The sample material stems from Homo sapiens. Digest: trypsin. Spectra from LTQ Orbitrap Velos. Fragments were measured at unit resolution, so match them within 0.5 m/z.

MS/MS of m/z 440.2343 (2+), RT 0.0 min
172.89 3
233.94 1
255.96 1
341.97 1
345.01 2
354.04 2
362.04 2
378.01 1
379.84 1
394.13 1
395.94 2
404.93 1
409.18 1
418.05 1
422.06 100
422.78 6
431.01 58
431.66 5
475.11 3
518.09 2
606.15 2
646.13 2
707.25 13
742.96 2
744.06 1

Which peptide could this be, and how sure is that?
ATTMIQSK (prob. 0.99)

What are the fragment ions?
b(2) at 172.89; y(2) at 233.94; y(6) 2+ at 354.04; y(3) at 362.04; parent-H2O 2+ at 431.01; y(4) at 475.11; b(5) at 518.09; b(6) at 646.13; y(6) at 707.25

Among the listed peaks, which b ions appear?
b2, b5 and b6.

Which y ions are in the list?
y2, y3, y4 and y6.

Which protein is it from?
Inter-alpha-trypsin inhibitor heavy chain H2 (ITIH2, P19823), residues 86 to 93.

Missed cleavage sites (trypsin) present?
None.